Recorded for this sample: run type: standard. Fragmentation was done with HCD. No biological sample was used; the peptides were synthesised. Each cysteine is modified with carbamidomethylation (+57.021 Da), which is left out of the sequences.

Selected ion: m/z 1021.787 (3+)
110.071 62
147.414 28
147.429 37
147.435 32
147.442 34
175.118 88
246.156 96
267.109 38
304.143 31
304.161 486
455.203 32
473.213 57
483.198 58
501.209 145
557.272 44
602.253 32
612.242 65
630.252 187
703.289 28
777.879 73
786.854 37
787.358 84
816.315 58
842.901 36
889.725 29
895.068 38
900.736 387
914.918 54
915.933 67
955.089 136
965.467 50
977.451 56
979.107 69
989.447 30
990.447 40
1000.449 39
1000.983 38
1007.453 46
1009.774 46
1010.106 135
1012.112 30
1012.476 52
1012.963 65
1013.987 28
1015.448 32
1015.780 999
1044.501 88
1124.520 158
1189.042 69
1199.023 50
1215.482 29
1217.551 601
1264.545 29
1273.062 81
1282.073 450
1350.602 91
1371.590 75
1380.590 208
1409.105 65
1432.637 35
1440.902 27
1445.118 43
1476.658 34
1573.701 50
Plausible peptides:
1. EAYHEGECSAVFEASGTTTQAYRVDER (90%)
Chemical formula: C128H191N37O49S; Theoretical neutral mass: 3062.3312 Da; Intensity explained: 76%; Bonds covered: 13 of 26; Neutral mass: 3062.339 Da; Stretches of unproven order: E1-A2, F12-E13, A14-D25
Fragment assignments: {"175.118": "y_1", "304.161": "y_2", "777.879": "y_14^2+", "915.933": "y_16^2+", "965.467": "y_17^2+", "1000.983": "y_18^2+", "1044.501": "y_19^2+", "1124.520": "y_20^2+", "1189.042": "y_21^2+", "1217.551": "y_22^2+", "1282.073": "y_23^2+", "1350.602": "y_24^2+", "900.736": "y_24^3+", "955.089": "y_25^3+", "501.209": "b_4", "630.252": "b_5", "816.315": "b_7", "1380.590": "b_25^2+", "1445.118": "b_26^2+", "1273.062": "y_23-H2O^2+", "483.198": "b_4-H2O", "612.242": "b_5-H2O", "1215.482": "b_11-H2O", "1264.545": "b_23-H2O^2+", "1371.590": "b_25-H2O^2+", "473.213": "a_4", "602.253": "a_5", "1015.780": "precursor-H2O^3+", "267.109": "internal-HE", "110.071": "immonium H"}